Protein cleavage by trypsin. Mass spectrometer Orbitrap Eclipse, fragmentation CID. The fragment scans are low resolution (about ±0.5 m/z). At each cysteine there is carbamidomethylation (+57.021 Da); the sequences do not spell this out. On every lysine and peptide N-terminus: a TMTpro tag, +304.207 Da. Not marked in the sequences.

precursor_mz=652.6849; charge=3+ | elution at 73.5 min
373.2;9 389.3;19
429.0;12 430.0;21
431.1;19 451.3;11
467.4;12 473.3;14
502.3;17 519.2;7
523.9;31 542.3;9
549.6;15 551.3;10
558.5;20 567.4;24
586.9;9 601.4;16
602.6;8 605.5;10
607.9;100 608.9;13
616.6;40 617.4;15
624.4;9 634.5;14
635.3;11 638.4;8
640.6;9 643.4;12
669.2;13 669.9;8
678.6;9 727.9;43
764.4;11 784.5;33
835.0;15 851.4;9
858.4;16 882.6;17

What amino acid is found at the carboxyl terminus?
Arginine, R.

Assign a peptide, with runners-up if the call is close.
VDEPLSCSYVLTIR
Match probability: 0.99

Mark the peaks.
y3+ at 389.3, y4+ at 502.3, y5+ at 601.4, y6+ at 764.4, y7+ at 851.4, y9++ at 549.6, b2+ at 519.2, b5+ at 858.4, b9++ at 678.6, b10++ at 727.9, b11++ at 784.5, b12++ at 835.0, b13-H2O++ at 882.6, y5+ M+1 at 602.6

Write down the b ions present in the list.
b2, b5, b9, b10, b11 and b12.

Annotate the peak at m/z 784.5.
It is b11++ at m/z 784.5: the first 11 residues (VDEPLSCSYVL), charge 2+.

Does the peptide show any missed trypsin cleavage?
None.

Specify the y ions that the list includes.
y3, y4, y5, y6, y7 and y9.